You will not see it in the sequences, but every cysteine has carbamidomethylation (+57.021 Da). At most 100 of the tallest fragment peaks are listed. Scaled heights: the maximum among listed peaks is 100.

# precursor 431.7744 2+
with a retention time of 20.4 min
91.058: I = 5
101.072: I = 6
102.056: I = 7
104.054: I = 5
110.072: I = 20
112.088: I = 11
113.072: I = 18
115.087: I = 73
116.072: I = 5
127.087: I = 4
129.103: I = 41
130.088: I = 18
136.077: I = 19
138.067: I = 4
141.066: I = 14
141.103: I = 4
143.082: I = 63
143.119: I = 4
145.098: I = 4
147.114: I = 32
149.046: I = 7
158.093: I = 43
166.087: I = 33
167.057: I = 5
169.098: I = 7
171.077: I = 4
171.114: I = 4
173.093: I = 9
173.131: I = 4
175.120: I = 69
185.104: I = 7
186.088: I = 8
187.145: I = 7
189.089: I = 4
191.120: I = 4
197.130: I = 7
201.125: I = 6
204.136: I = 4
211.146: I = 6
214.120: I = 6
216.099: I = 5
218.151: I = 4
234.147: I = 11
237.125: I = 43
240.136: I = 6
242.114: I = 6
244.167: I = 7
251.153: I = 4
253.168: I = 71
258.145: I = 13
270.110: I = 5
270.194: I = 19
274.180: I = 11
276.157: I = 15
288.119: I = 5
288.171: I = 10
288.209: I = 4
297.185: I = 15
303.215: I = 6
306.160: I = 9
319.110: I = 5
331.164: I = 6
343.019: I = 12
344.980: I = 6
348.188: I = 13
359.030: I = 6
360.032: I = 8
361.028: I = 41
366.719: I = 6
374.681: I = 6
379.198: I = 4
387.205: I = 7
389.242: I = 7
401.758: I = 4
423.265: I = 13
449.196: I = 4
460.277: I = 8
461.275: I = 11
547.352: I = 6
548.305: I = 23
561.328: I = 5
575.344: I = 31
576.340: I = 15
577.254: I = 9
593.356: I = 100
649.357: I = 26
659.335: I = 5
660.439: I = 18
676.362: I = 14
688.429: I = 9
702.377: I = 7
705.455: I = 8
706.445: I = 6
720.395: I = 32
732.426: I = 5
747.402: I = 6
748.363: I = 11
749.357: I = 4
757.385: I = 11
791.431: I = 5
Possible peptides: {"LRPAHIR": "30%", "other": "70%"}
Observed mass: 861.534 Da
Fragment annotation:
| m/z | ion |
|---|---|
| 175.120 | y_1 |
| 593.356 | y_5 |
| 297.185 | y_5++ |
| 270.194 | b_2 |
| 575.344 | b_5 |
| 688.429 | b_6 |
| 158.093 | y_1-NH3 |
| 732.426 | y_6-NH3 |
| 366.719 | y_6-NH3++ |
| 253.168 | b_2-NH3 |
| 547.352 | a_5 |
| 660.439 | a_6 |
| 423.265 | p-NH3++ |
| 306.160 | int PAH |
| 110.072 | Imm-H |
| 112.088 | Imm-R-NH3 |

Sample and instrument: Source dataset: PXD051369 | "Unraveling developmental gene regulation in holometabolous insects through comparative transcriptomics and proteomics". The sample material stems from Bombyx mori. Sample details: material: whole animal; time: egg, freshly laid (white); stage: egg. Digestion protease: trypsin. The measurements used Orbitrap Exploris 480 as the mass spectrometer and HCD for fragmentation.